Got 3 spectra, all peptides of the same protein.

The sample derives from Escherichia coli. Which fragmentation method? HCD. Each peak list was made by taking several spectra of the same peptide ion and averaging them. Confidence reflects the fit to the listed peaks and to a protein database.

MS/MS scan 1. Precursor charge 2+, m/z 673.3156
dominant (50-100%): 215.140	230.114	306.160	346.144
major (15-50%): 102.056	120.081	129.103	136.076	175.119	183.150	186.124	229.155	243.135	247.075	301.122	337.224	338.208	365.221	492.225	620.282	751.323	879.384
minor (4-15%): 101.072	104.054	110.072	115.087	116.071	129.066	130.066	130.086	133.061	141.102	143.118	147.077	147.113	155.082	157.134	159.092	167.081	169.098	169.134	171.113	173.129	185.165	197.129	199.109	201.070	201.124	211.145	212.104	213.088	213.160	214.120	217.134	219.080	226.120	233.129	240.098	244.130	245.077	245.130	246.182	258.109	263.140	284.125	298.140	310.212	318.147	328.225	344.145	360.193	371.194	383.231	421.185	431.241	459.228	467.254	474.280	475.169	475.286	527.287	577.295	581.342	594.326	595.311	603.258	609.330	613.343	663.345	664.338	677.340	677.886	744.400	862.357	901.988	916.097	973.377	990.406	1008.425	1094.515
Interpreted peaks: 175.119 y1 +R | 306.160 y2 +M | 421.185 y3 +D | 492.225 y4 +A | 620.282 y5 +Q | 751.323 y6 +M | 879.384 y7 +Q | 1008.425 y8 +E | 338.208 b3 +Q(pyro)LL | 467.254 b4 +E | 595.311 b5 +Q | 603.258 y5-17 | 862.357 y7-17 | 990.406 y8-18 | 577.295 b5-18 | 197.129 a2 | 310.212 a3 | 371.194 internal-LEQ | 101.072 imm(Q) | 102.056 imm(E) | 104.054 imm(M)
Putative peptide: Q(pyro)LLEQMQADMR 99%

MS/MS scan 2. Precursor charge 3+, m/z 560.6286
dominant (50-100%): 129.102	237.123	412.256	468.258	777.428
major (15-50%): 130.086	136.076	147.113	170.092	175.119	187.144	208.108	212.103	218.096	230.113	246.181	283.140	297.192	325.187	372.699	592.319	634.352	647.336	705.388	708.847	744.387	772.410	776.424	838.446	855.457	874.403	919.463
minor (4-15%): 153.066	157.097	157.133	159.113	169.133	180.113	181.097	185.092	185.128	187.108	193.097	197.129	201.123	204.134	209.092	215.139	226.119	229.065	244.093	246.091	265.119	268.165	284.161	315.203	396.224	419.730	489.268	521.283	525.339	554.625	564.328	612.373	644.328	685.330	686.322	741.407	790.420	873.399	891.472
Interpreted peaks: 147.113 y1 +K | 246.181 y2 +V | 489.268 y5 +GGE | 647.336 y7 +SA | 744.387 y8 +P | 372.699 y8^2 | 226.119 b2 +QP | 283.140 b3 +G | 129.102 y1-18 | 130.086 y1-17 | 208.108 b2-18 | 209.092 b2-17 | 521.283 b5-17 | 592.319 b6-17 | 790.420 b8-17 | 919.463 b9-17 | 644.328 b14-18^2 | 708.847 b15-18^2 | 554.625 precursor-18^3 | 244.093 internal-GGE
Putative peptide: QPGVRAPTEPSAGGEVK 99%

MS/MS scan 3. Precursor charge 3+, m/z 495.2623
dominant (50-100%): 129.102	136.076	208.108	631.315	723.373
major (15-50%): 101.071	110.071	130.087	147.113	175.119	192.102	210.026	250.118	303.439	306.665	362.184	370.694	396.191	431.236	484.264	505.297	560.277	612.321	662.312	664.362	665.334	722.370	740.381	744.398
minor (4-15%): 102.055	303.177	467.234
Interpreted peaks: 175.119 y1 +R | 303.177 y2 +Q | 431.236 y3 +Q | 560.277 y4 +E | 631.315 y5 +A | 744.398 y6 +L | 484.264 b4 | 612.321 b5 +Q | 306.665 b5^2 | 740.381 b6 +Q | 370.694 b6^2 | 467.234 b4-17 | 722.370 b6-18 | 362.184 b6-17^2 | 101.071 a1 | 102.055 imm(E)
Putative peptide: QRQAQQLAEQQR 99%

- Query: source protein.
  Cell division protein FtsN (ftsN, P29131).

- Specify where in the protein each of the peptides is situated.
  QPGVRAPTEPSAGGEVK (93-109), QLLEQMQADMR (120-130), QRQAQQLAEQQR (156-167).

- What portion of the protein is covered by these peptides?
  40 of its 319 residues (13%).